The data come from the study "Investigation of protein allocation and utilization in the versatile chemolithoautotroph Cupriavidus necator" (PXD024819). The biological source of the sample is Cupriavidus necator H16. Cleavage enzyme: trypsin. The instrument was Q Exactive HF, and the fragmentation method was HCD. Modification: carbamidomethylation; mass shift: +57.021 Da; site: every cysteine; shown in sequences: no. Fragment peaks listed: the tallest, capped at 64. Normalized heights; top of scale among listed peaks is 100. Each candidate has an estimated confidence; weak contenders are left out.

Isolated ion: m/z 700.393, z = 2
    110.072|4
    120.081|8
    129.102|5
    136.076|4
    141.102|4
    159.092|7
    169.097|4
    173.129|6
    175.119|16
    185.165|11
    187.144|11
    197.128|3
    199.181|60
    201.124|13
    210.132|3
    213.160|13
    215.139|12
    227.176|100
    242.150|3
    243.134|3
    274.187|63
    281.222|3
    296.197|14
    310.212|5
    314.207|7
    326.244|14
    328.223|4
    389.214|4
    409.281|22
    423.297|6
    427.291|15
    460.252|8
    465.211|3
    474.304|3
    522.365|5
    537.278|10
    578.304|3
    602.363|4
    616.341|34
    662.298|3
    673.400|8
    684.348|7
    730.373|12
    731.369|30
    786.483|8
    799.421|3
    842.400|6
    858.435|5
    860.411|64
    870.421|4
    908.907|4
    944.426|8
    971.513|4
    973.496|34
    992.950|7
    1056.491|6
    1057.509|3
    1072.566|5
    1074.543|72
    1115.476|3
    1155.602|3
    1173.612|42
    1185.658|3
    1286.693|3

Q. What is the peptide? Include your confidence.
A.
- ILVTIEDGVADVR (confident)

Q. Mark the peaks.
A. 173.129 is int VT-CO, 175.119 is y1, 185.165 is int LV-CO, 187.144 is int TI-CO, 197.128 is int TI-H2O, 199.181 is a2, 201.124 is int VT, 213.160 is int LV, 215.139 is int TI, 227.176 is b2, 243.134 is int IE, 274.187 is y2, 296.197 is int LVT-H2O, 314.207 is int LVT, 326.244 is b3, 389.214 is y3, 409.281 is b4-H2O, 427.291 is b4, 460.252 is y4, 522.365 is b5-H2O, 578.304 is y11-H2O²⁺, 616.341 is y6, 731.369 is y7, 842.400 is y8-H2O, 860.411 is y8, 973.496 is y9, 1057.509 is y10-NH3, 1074.543 is y10, 1155.602 is y11-H2O, 1173.612 is y11, 1286.693 is y12

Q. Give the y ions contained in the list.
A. y1, y2, y3, y4, y6, y7, y8, y9, y10, y11 and y12.

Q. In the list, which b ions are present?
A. b2, b3 and b4.

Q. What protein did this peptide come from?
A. Enoyl-CoA hydratase (H16_A3594, Q0K5R9), residues 9 to 21.